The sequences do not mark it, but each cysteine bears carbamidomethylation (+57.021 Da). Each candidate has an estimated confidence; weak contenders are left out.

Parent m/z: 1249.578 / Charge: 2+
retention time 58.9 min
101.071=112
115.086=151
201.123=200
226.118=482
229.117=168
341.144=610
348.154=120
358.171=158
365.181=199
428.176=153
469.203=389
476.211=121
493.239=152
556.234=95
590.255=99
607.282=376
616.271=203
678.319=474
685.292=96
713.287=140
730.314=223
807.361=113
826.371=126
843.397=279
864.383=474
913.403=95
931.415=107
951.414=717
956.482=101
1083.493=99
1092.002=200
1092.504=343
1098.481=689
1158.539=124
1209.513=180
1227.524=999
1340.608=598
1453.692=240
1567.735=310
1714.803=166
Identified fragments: {"y2": 365.181, "y3": 493.239, "y4": 607.282, "y5": 678.319, "y6": 807.361, "y7": 864.383, "y8": 951.414, "y9": 1098.481, "y10": 1227.524, "y11": 1340.608, "y12": 1453.692, "y13": 1567.735, "y14": 1714.803, "y18²⁺": 1092.002, "b2": 229.117, "b8": 931.415, "b10": 1158.539, "y2-NH3": 348.154, "y3-NH3": 476.211, "y4-NH3": 590.255, "y10-H2O": 1209.513, "y18-NH3²⁺": 1083.493, "b8-H2O": 913.403, "a2": 201.123, "int. PQ": 226.118, "int. PQD": 341.144, "int. SPQD": 428.176, "int. PQDQ": 469.203, "int. PQDQF": 616.271, "int. PQDQFN": 730.314, "immonium Q": 101.071, "y18²⁺ iso1": 1092.504}
Top hit: DLSPQDQFNLIEFSGEANQW[+31.9898]K [0.90]
Molecular formula: C110H160N28O39 | Theoretical neutral mass: 2497.1397 Da | Cleavages seen: 15 of 20 | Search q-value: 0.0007 | Source protein: Inter alpha-trypsin inhibitor, heavy chain 4 (Itih4, A6X935) | Species: Mus musculus | Neutral mass: 2497.141 Da | Residues the ladder does not order: D1-L2, P4-Q7, W20-K21

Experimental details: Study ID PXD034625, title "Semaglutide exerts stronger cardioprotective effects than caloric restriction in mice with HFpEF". Taxonomy: Mus musculus. The sample: material: blood plasma. For digestion, trypsin was used. Frag. method: HCD.